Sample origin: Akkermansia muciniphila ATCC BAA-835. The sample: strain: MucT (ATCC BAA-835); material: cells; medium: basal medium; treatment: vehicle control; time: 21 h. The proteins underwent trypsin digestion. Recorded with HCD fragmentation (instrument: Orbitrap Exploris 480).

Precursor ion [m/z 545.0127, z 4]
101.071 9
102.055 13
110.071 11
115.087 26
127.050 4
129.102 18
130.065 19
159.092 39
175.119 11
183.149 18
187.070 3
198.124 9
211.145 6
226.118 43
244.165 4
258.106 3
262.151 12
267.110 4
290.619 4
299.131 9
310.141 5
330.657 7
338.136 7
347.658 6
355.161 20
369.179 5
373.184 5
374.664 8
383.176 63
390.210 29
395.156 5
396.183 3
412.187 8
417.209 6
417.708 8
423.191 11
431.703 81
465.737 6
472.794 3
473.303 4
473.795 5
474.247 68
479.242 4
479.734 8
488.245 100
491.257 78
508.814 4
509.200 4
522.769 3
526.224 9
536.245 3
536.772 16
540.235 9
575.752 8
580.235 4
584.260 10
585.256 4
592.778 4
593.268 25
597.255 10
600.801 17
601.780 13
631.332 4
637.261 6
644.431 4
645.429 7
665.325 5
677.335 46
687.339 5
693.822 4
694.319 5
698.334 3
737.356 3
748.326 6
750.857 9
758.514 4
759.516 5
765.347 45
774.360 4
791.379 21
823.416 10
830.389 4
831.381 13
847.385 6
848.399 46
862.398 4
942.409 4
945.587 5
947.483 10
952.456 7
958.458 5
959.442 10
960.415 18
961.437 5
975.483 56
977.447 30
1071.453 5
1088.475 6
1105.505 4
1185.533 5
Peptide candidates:
1) KGCNHGPAPIPQEGNWTQSR (0.99)
Precursor error: -0.7 ppm | Intensity explained: 76% | Cleavages seen: 15 of 19 | Measured neutral mass: 2176.022 Da | Order not fixed by the main ion series: K1-H5
Peak identities: 101.071 Q immonium, 102.055 E immonium, 110.071 H immonium, 159.092 W immonium, 175.119 y1, 183.149 PI-28 internal, 187.070 EG internal, 198.124 PQ-28 internal, 211.145 PI internal, 226.118 PQ internal, 258.106 QE internal, 262.151 y2, 290.619 b6-17^2+, 299.131 b6^2+, 330.657 y5-17^2+, 347.658 b7^2+, 355.161 PQE internal, 373.184 y3-17, 374.664 b8-17^2+, 383.176 b8^2+, 390.210 y3, 423.191 b9-17^2+, 431.703 b9^2+, 479.242 b10-18^2+, 479.734 b10-17^2+, 488.245 b10^2+, 491.257 y4, 526.224 PQEGN internal, 536.772 b11^2+, 540.235 b5, 580.235 b6-17, 592.778 y10-18^2+, 593.268 y10-17^2+, 597.255 b6, 600.801 b12^2+, 601.780 y10^2+, 665.325 b13^2+, 677.335 y5, 698.334 y12-17^2+, 737.356 a8, 748.326 b8-17, 750.857 b15^2+, 765.347 b8, 774.360 y6-17, 791.379 y6, 830.389 y7-18, 831.381 y7-17, 848.399 y7, 862.398 b9, 947.483 a10, 959.442 y8-18, 960.415 y8-17, 975.483 b10, 977.447 y8, 1088.475 y9-17, 1105.505 y9, 1185.533 y10-17